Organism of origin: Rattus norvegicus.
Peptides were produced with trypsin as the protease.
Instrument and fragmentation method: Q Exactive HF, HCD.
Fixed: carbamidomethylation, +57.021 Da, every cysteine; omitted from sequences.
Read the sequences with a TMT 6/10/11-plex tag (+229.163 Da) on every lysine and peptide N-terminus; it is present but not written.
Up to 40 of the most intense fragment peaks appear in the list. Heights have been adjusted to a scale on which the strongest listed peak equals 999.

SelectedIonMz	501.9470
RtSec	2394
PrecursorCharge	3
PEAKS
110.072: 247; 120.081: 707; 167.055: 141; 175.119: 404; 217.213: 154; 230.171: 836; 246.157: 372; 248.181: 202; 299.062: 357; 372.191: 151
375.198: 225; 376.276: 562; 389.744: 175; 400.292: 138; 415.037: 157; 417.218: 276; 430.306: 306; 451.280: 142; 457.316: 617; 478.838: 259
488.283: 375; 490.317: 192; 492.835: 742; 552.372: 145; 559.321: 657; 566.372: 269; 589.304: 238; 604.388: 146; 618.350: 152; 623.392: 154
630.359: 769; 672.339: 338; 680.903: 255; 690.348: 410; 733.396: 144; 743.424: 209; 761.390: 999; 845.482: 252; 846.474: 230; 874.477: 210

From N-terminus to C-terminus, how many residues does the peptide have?
Length: 12 residues.

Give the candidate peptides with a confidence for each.
- ETETALAALEAR (99%)

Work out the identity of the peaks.
175.119 y(1), 230.171 tag ion, 246.157 y(2), 375.198 y(3), 488.283 y(4), 559.321 y(5), 589.304 b(3), 630.359 y(6), 672.339 b(4)-18, 690.348 b(4), 733.396 a(5), 761.390 b(5), 846.474 a(6), 874.477 b(6)

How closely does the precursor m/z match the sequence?
A theoretical m/z of 501.9454 puts the error at +3.2 ppm.

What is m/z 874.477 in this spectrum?
The peak at m/z 874.477 belongs to b(6), i.e. the first 6 residues (ETETAL), charge 1+.

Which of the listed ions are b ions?
b3, b4, b5 and b6.

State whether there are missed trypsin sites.
There are none.